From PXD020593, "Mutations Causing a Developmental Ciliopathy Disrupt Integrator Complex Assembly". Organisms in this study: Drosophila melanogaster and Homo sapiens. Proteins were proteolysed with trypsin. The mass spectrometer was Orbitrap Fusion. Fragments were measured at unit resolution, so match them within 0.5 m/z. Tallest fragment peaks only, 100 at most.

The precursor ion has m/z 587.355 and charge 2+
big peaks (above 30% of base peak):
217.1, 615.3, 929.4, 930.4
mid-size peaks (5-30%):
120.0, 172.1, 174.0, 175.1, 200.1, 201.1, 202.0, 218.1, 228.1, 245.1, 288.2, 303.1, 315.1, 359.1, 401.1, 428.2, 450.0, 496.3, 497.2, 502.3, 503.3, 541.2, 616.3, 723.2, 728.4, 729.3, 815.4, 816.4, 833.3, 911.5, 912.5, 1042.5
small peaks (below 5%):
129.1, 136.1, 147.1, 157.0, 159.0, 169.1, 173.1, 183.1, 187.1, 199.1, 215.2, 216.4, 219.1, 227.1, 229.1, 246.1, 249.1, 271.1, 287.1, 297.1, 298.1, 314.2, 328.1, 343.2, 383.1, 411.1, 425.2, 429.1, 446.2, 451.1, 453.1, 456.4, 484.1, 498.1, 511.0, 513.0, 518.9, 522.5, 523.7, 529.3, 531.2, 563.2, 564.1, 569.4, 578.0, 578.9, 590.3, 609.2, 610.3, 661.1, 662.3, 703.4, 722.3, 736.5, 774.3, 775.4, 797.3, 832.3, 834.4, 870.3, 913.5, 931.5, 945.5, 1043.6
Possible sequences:
* MINSLITLLR	0.99
Calculated monoisotopic mass: 1172.6951 Da
Backbone bonds with an ion: 9 of 9
Order not fixed by the main ion series: none
What each peak is:
ion	m/z
y1-H2O	157.0
y1	175.1
a2	217.1
b2-H2O	227.1
b2	245.1
y2-NH3	271.1
y2	288.2
b3	359.1
y3	401.1
b4-H2O	428.2
b4	446.2
y4	502.3
y4 isotope	503.3
b5-H2O	541.2
y5	615.3
y5 isotope	616.3
y6	728.4
y6 isotope	729.3
y7	815.4
y7 isotope	816.4
y8-H2O	911.5
y8-NH3	912.5
y8-NH3 isotope	913.5
y8	929.4
y8 isotope	930.4
y9	1042.5
y9 isotope	1043.6